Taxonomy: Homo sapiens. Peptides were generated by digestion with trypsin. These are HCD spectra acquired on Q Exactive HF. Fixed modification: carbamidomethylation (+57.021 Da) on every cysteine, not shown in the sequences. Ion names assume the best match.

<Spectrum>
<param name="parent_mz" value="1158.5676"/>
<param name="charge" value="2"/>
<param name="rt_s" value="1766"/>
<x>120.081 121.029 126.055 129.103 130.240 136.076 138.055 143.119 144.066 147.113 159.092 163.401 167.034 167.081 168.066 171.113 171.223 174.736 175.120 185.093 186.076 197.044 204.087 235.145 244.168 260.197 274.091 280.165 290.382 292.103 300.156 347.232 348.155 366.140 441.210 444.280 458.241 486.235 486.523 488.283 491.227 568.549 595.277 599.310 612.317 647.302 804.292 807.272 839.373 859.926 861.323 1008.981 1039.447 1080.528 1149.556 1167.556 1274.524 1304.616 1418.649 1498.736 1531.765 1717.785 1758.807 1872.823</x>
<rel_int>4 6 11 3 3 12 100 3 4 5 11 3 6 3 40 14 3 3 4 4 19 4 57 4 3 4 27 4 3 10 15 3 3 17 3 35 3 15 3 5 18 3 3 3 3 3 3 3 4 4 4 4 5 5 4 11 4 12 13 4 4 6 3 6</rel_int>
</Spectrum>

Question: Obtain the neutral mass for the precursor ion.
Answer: The m/z less the proton mass (1.00728), all multiplied by 2, is 2315.121 Da.

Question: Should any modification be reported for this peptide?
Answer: Modifications to report: none.

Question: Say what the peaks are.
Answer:
- y1 +K, 147.113
- y2 +L, 260.197
- y3 +S, 347.232
- y4 +P, 444.280
- y10, 1080.528
- y11 +S, 1167.556
- y12 +H, 1304.616
- y13 +N, 1418.649
- y14 +I, 1531.765
- y16 +GE, 1717.785
- y18++ +WI, 1008.981
- b2 +GL, 171.113
- b3 +E, 300.156
- b4 +W, 486.235
- b5 +I, 599.310
- b10, 1149.556
- b12++ +SG, 647.302
- b16, 1758.807
- b17 +N, 1872.823
- y1-H2O, 129.103
- a2, 143.119
- a4, 458.241
- imm(Y), 136.076
- imm(W), 159.092

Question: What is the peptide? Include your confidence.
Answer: GLEWIGEINHSGSTNYNPSLK
Estimated confidence: confident

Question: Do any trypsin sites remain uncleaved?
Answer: No missed cleavages.